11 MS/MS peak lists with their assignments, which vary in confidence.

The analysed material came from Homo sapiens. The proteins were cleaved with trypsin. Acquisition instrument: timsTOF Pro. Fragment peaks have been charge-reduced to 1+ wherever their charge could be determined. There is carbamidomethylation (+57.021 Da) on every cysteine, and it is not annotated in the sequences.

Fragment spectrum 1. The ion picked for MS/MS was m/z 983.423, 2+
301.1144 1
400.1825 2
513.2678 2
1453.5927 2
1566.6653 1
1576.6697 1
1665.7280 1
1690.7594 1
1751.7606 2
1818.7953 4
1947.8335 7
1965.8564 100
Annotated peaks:
- 1751.7606: y(14)
- 1965.8564: prec
Assignment: VDCTQHYELCSGNQVR
Confidence: 60%

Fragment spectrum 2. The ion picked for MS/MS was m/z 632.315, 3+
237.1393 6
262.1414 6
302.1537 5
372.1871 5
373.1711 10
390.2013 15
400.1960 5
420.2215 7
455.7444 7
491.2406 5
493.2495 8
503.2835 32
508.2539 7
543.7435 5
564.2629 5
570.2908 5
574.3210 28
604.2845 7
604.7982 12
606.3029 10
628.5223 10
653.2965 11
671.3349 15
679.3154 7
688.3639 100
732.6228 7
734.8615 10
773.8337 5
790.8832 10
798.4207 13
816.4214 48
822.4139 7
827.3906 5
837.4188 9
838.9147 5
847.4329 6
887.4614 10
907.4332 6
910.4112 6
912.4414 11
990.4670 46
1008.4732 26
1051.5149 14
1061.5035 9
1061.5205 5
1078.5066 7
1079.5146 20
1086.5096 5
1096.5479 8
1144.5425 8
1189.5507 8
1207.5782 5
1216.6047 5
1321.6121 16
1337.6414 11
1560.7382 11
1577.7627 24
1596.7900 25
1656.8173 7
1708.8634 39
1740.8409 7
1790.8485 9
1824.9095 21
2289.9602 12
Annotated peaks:
- 262.1414: y(2)
- 372.1871: y(3)-H2O
- 373.1711: y(3)-NH3
- 390.2013: y(3)
- 400.1960: y(7)-NH3++
- 493.2495: internal LQNH
- 503.2835: y(4)
- 570.2908: y(15)+++
- 574.3210: y(5)
- 604.2845: b(11)++
- 671.3349: y(6)-NH3
- 679.3154: b(6)
- 688.3639: y(6)
- 798.4207: y(7)-H2O
- 816.4214: y(7)
- 887.4614: y(8)
- 907.4332: b(8)
- 912.4414: y(16)++
- 990.4670: b(9)-H2O
- 1008.4732: b(9)
- 1051.5149: a(10)
- 1061.5035: b(10)-H2O
- 1079.5146: b(10)
- 1086.5096: y(10)-NH3
- 1189.5507: b(11)-H2O
- 1207.5782: b(11)
- 1216.6047: y(11)
- 1321.6121: b(12)
- 1577.7627: y(14)-H2O
- 1708.8634: y(15)
Assignment: ADLQNHLDTAQNALQDK
Confidence: 99%
Explained intensity: 66% | Bonds covered: 11 of 16 | Source protein: Early endosome antigen 1 (EEA1, Q15075) | Order not fixed by the main ion series: L3-H6, L7-D8, D16-K17

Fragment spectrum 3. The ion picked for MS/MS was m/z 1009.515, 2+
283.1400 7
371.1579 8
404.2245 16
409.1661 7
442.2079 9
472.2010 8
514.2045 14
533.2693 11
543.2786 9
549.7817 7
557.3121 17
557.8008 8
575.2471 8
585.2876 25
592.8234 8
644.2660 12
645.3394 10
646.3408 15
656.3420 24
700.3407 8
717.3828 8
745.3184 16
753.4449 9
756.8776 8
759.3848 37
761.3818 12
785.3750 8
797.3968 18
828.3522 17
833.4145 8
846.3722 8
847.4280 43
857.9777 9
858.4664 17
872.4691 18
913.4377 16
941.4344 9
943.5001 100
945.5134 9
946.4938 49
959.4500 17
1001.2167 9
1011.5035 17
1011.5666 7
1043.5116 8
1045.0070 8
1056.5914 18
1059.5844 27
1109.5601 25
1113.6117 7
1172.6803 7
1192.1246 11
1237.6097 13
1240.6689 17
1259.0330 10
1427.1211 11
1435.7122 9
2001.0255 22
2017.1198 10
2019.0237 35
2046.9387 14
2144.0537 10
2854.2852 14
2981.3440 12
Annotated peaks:
- 371.1579: internal SDPA
- 472.2010: b(5)
- 585.2876: b(6)
- 656.3420: internal PALCTL
- 717.3828: y(14)++
- 745.3184: b(7)
- 828.3522: b(8)-H2O
- 846.3722: b(8)
- 847.4280: y(9)
- 857.9777: y(17)++
- 941.4344: b(9)-H2O
- 946.4938: y(10)
- 959.4500: b(9)
- 1059.5844: y(11)
- 1172.6803: y(12)
Assignment: TSDPALCTLIVSAAADSAVR
Confidence: 90%
Explained intensity: 28% | Bonds covered: 8 of 19 | Source protein: Elongator complex protein 2 (ELP2, Q6IA86) | Order not fixed by the main ion series: T1-D3, P4-A5, S12-R20

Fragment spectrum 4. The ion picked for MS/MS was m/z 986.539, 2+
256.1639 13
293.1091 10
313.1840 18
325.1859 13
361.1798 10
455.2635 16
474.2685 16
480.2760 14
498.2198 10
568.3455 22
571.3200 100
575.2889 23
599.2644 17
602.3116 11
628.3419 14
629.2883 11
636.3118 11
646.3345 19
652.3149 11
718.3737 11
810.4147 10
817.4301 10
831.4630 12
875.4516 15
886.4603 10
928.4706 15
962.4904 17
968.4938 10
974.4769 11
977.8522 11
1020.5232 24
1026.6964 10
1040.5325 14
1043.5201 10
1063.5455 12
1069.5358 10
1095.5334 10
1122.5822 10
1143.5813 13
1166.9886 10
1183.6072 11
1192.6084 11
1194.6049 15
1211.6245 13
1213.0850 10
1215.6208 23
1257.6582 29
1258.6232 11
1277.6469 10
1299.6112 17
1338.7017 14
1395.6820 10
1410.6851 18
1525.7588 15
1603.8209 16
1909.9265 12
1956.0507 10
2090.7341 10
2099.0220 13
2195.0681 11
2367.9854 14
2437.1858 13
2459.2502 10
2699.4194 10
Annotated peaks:
- 256.1639: b(3)
- 480.2760: b(5)-NH3
- 568.3455: b(6)
- 575.2889: y(5)
- 646.3345: y(6)
- 1257.6582: y(12)
- 1603.8209: y(15)
Assignment: IAALQAFADQLIAAGHYAK
Confidence: 90%
Explained intensity: 15% | Bonds covered: 6 of 18 | Source protein: Spectrin alpha chain, non-erythrocytic 1 (SPTAN1, Q13813) | Order not fixed by the main ion series: I1-A3, Q5-A6, A8-A13, G15-K19

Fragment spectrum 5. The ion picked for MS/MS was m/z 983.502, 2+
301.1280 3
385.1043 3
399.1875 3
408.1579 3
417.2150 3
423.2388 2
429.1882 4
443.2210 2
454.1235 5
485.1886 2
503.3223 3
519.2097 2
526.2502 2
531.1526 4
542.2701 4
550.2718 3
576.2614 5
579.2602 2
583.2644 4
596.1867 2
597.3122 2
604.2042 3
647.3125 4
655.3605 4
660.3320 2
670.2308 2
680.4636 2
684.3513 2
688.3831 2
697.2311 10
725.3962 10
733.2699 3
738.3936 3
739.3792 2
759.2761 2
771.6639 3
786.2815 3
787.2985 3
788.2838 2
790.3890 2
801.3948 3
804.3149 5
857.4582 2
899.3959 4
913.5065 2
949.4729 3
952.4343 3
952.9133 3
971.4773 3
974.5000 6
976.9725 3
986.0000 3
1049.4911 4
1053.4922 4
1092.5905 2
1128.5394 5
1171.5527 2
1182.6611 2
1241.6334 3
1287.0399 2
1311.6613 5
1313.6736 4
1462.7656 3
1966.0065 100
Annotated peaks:
- 301.1280: b(2)
- 429.1882: b(3)
- 542.2701: b(4)
- 655.3605: b(5)
- 725.3962: y(6)
- 738.3936: b(6)-H2O
- 739.3792: b(6)-NH3
- 974.5000: prec-H2O++
- 1128.5394: b(9)
- 1241.6334: b(10)
- 1311.6613: y(11)
- 1966.0065: prec
Assignment: HYQLLTEENIPENPLR
Confidence: 90%
Explained intensity: 50% | Bonds covered: 6 of 15 | Source protein: Signal transducer and activator of transcription 2 (STAT2, P52630) | Order not fixed by the main ion series: H1-Y2, T6-N9, P11-R16

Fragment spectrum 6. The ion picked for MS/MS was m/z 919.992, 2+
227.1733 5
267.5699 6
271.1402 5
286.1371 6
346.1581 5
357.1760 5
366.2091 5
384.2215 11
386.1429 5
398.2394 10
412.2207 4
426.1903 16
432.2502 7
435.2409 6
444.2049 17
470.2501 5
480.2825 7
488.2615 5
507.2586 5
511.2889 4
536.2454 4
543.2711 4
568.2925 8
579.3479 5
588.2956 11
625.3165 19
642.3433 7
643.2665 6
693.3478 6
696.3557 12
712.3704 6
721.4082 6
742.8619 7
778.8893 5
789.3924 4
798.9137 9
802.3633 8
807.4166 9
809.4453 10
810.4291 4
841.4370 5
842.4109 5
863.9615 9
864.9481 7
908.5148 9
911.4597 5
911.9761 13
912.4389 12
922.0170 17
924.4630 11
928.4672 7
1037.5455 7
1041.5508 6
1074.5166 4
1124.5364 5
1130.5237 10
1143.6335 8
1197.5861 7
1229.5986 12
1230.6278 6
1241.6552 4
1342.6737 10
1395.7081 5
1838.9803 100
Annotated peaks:
- 507.2586: b(9)-NH3++
- 625.3165: y(5)
- 696.3557: y(6)
- 809.4453: y(7)
- 1143.6335: b(10)
- 1838.9803: prec
Assignment: RNGQVFITNLATFTEK
Confidence: 60%

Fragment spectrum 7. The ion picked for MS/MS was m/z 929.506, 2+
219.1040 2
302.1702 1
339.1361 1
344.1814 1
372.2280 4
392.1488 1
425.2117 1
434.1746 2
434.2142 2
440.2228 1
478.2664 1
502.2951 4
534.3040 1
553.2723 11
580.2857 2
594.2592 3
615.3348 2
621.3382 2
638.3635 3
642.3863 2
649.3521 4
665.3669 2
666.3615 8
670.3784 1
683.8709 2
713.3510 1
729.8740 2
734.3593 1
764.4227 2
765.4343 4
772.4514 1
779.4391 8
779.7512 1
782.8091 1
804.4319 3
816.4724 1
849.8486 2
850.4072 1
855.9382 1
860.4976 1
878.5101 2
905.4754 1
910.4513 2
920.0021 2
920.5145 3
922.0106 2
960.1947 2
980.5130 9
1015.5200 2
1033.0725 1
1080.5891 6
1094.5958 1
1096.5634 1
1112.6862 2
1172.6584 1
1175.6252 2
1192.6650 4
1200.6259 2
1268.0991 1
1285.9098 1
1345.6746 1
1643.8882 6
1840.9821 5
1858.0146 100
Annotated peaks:
- 302.1702: b(3)
- 502.2951: y(4)
- 553.2723: b(5)
- 638.3635: a(6)
- 665.3669: y(5)
- 666.3615: b(6)
- 764.4227: y(6)
- 779.4391: b(7)
- 860.4976: b(8)-H2O
- 878.5101: b(8)
- 920.5145: prec-H2O++
- 980.5130: y(8)
- 1094.5958: b(10)
- 1175.6252: b(11)-H2O
- 1192.6650: y(10)
- 1643.8882: y(14)
- 1858.0146: prec
Assignment: TLSHNLLVSEVYNQLK
Confidence: 99%
Explained intensity: 65% | Bonds covered: 9 of 15 | Source protein: Cullin-4B (CUL4B, Q13620) | Order not fixed by the main ion series: T1-L2, H4-N5, S9-E10, N13-K16

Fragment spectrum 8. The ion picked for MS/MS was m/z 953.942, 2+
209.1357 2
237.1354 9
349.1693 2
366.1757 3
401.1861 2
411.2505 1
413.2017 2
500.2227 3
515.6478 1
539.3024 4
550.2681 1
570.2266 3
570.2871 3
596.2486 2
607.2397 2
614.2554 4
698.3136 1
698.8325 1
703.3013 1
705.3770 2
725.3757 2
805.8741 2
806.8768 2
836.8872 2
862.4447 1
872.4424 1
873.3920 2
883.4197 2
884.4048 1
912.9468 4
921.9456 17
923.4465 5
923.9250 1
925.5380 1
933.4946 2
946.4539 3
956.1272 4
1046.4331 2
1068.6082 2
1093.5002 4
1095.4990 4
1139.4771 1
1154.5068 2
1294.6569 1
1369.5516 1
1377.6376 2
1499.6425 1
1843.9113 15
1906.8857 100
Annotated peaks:
- 209.1357: a(2)
- 237.1354: b(2)
- 366.1757: b(3)
- 411.2505: y(3)
- 539.3024: y(4)
- 596.2486: b(5)-H2O
- 614.2554: b(5)
- 725.3757: y(5)
- 862.4447: y(6)
- 921.9456: prec-CH4SO++
- 933.4946: y(7)
- 1093.5002: y(8)
- 1377.6376: y(11)-NH3
Assignment: HVEM[+15.9949]TSLCAHWQVHR
Confidence: 90%
Explained intensity: 22% | Bonds covered: 9 of 14 | Source protein: Collagen alpha-1(XIV) chain (COL14A1, Q05707) | Order not fixed by the main ion series: H1-V2, M4-T5, S6-L7, V13-R15

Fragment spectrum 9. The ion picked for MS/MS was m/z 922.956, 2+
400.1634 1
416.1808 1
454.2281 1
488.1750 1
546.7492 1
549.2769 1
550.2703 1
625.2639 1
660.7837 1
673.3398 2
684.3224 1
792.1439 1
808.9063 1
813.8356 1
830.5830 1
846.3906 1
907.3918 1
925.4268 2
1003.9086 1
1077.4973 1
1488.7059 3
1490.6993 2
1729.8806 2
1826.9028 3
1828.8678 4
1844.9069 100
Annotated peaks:
- 549.2769: y(4)
- 808.9063: y(14)++
- 907.3918: y(7)
- 1077.4973: y(9)
- 1488.7059: y(13)
- 1729.8806: y(15)
Assignment: DLKPSNLAVNEDCELK
Confidence: 90%
Explained intensity: 7% | Bonds covered: 6 of 15 | Source protein: Mitogen-activated protein kinase 14 (MAPK14, Q16539) | Order not fixed by the main ion series: P4-L7, A8-V9, N10-D12, C13-K16

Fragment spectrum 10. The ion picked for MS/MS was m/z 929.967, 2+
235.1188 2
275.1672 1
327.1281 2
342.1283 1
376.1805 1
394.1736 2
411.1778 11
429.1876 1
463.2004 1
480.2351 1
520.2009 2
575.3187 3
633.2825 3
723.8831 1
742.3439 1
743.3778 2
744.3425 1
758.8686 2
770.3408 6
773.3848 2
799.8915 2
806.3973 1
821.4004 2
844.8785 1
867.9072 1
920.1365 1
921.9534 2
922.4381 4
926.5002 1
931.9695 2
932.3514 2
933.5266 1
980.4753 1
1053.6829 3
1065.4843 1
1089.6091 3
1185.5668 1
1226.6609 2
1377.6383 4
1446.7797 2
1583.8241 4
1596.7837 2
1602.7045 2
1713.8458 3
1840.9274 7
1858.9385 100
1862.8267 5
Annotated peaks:
- 520.2009: b(4)
- 633.2825: b(5)
- 742.3439: a(6)
- 770.3408: b(6)
- 821.4004: b(14)++
- 980.4753: b(8)
- 1089.6091: y(10)
- 1226.6609: y(11)
- 1377.6383: b(12)-H2O
- 1858.9385: prec
Assignment: CAKCLHPLANETFVAK
Confidence: 90%
Explained intensity: 60% | Bonds covered: 5 of 15 | Source protein: Four and a half LIM domains protein 1 (FHL1, Q13642) | Order not fixed by the main ion series: C1-C4, P7-L8, A9-V14, A15-K16

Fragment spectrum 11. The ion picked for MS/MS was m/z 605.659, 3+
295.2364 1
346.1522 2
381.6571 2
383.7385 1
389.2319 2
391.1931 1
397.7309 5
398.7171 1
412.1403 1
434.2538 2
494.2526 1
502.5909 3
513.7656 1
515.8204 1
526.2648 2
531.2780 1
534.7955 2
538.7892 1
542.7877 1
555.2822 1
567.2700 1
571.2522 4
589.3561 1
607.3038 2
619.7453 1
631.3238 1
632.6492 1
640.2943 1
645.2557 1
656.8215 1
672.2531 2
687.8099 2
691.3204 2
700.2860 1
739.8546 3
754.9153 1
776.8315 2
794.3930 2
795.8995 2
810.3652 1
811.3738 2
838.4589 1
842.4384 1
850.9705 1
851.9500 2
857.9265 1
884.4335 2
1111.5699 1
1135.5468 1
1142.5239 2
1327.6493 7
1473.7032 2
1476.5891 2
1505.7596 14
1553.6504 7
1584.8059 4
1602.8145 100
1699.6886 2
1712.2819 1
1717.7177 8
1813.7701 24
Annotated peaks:
- 346.1522: y(6)-NH3++
- 391.1931: y(3)
- 502.5909: y(13)+++
- 567.2700: y(10)++
- 631.3238: y(11)++
- 842.4384: y(15)-H2O++
- 1505.7596: y(13)
- 1584.8059: y(14)-H2O
- 1602.8145: y(14)
Assignment: LVPPFKPQVTSETDTR
Confidence: 90%
Explained intensity: 50% | Bonds covered: 5 of 15 | Source protein: RAC-gamma serine/threonine-protein kinase (AKT3, Q9Y243) | Order not fixed by the main ion series: L1-V2, P4-F5, P7-T13, D14-R16